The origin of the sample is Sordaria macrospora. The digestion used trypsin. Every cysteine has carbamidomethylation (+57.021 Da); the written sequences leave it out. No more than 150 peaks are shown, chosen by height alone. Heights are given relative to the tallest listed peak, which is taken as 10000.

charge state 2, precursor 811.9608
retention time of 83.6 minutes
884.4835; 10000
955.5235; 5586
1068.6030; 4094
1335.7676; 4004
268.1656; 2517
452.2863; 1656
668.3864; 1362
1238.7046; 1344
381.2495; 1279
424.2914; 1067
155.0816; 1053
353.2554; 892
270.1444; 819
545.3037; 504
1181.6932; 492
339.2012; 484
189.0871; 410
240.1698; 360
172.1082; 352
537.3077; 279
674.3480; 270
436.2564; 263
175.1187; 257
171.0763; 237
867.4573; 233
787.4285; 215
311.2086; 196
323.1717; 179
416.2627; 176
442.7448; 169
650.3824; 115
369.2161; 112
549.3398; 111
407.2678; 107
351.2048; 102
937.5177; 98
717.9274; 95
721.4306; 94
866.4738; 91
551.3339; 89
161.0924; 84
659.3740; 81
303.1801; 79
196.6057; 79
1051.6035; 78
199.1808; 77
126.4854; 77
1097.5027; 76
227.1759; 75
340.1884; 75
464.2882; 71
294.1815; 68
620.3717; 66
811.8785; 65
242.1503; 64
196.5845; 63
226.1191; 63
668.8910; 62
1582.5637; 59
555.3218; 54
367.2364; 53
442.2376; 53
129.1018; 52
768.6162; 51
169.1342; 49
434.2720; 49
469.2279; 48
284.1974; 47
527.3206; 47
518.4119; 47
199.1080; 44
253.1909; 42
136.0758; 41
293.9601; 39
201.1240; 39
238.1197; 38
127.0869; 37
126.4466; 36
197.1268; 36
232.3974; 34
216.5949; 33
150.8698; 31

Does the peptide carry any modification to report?
Negative.

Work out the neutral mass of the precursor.
The expression (m/z − 1.00728) × 2 evaluates to 1621.907 Da.

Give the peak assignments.
175.1187 -> y1, 303.1801 -> y2, 416.2627 -> y3, 545.3037 -> y4, 674.3480 -> y5, 787.4285 -> y6, 884.4835 -> y7, 442.7448 -> y7^2, 955.5235 -> y8, 1068.6030 -> y9, 1181.6932 -> y10, 1238.7046 -> y11, 1335.7676 -> y12, 717.9274 -> y13^2, 189.0871 -> b2, 555.3218 -> b6, 668.3864 -> b7, 866.4738 -> y7-H2O, 867.4573 -> y7-NH3, 937.5177 -> y8-H2O, 659.3740 -> y12-H2O^2, 171.0763 -> b2-H2O, 270.1444 -> b3-H2O, 537.3077 -> b6-H2O, 650.3824 -> b7-H2O, 721.4306 -> b8-H2O, 161.0924 -> a2, 527.3206 -> a6, 127.0869 -> int(PG-CO), 155.0816 -> int(PG), 169.1342 -> int(VP-CO), 197.1268 -> int(VP), 199.1808 -> int(LL-CO), 227.1759 -> int(LL), 242.1503 -> int(LQ), 268.1656 -> int(PGL), 284.1974 -> int(GLL), 340.1884 -> int(PLE), 367.2364 -> int(VPGL), 381.2495 -> int(PGLL), 452.2863 -> int(PGLLA), 469.2279 -> int(PLEE), 549.3398 -> int(PGLLAP)

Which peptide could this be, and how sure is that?
TSVPGLLAPLEELQR, 99%